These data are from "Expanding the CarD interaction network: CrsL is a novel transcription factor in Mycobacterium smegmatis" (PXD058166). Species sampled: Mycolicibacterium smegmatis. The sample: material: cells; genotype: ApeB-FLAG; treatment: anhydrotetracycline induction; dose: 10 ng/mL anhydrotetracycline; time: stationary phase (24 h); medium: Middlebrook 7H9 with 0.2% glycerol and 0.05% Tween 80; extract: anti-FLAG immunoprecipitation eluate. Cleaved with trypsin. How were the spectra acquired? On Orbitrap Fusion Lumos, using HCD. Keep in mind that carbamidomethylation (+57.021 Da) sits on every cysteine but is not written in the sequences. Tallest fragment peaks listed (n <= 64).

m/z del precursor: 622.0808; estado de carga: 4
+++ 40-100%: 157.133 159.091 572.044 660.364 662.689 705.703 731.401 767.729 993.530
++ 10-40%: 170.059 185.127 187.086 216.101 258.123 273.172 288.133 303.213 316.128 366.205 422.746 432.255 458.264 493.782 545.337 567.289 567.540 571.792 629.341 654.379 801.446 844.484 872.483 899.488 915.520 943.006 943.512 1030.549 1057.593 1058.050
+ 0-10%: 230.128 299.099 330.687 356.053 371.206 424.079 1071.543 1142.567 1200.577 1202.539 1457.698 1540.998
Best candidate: LAWETSAAERAELAAALADIERK
ID confidence: 99%
Mods: none
Molecular formula: C108H177N31O36
Matched intensity: 75%
Bond coverage: 14 of 22
Protein: Hexapeptide transferase family protein (MSMEI_1024, I7FB24)
Taxon: Mycolicibacterium smegmatis
Precursor neutral mass: 2484.294 Da
Order not shown by the fragments: L1-A2, A7-L13, R22-K23
Peak identities: 303.213: y2 +RK, 432.255: y3 +E, 545.337: y4 +I, 273.172: y4(2+), 660.364: y5 +D, 330.687: y5(2+), 731.401: y6 +A, 366.205: y6(2+), 844.484: y7 +L, 422.746: y7(2+), 915.520: y8 +A, 458.264: y8(2+), 493.782: y9(2+) +A, 1057.593: y10 +A, 899.488: y17(2+), 943.006: y18(2+) +S, 993.530: y19(2+) +T, 662.689: y19(3+), 1058.050: y20(2+) +E, 705.703: y20(3+), 767.729: y21(3+) +W, 185.127: b2 +LA, 371.206: b3 +W, 1142.567: y21-NH3(2+), 157.133: a2, 230.128: int(AW-CO), 258.123: int(AW), 288.133: int(WE-CO), 316.128: int(WE), 159.091: immonium W, 943.512: y18(2+) iso1